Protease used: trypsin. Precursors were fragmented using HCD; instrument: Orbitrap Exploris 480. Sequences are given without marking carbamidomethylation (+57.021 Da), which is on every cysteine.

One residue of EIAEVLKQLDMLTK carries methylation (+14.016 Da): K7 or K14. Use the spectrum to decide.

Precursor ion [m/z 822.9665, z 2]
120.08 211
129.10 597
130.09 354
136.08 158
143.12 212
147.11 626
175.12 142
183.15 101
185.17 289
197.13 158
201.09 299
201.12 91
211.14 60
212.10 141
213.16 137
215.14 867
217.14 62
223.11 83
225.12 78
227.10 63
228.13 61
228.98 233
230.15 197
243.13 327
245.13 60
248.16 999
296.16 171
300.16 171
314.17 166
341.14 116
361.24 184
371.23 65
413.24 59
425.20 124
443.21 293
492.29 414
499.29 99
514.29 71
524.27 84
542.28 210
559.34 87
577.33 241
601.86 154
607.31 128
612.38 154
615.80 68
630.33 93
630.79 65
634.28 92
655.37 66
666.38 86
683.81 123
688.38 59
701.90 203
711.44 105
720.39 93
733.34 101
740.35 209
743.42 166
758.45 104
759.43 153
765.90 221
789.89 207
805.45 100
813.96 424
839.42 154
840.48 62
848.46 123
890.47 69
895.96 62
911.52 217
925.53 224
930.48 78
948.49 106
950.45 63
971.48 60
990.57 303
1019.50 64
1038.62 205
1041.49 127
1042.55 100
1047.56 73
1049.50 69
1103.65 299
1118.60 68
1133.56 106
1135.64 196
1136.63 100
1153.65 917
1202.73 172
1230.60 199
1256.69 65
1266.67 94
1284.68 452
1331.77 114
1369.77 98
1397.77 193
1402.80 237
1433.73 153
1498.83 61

The modification sits at K7, so the peptide is EIAEVLK[Methyl]QLDMLTK. Supporting ion data: y1 at 147.11, y2 at 248.16 and b10 at 1153.65. Fit: K7, not K14.

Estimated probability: 0.90
Interpreted peaks: 129.10 = y1-H2O | 130.09 = y1-NH3 | 147.11 = y1 | 185.17 = VL-CO internal | 201.09 = AE internal | 213.16 = VL internal | 215.14 = a2 | 217.14 = ML-CO internal | 225.12 = b2-H2O | 230.15 = y2-H2O | 243.13 = b2 | 245.13 = ML internal | 248.16 = y2 | 296.16 = b3-H2O | 300.16 = AEV internal | 314.17 = b3 | 361.24 = y3 | 413.24 = IAEV internal | 425.20 = b4-H2O | 443.21 = b4 | 492.29 = y4 | 499.29 = K[Methyl]QLD internal | 514.29 = a5 | 524.27 = b5-H2O | 542.28 = b5 | 577.33 = b10++ | 601.86 = y10++ | 607.31 = y5 | 655.37 = b6 | 666.38 = y11++ | 701.90 = y12++ | 720.39 = y6 | 758.45 = y13++ | 813.96 = precursor-H2O++ | 848.46 = y7 | 925.53 = b8 | 990.57 = y8 | 1038.62 = b9 | 1103.65 = y9 | 1135.64 = b10-H2O | 1136.63 = b10-NH3 | 1153.65 = b10 | 1202.73 = y10 | 1256.69 = a11 | 1266.67 = b11-H2O | 1284.68 = b11 | 1331.77 = y11 | 1369.77 = a12 | 1397.77 = b12 | 1402.80 = y12 | 1498.83 = b13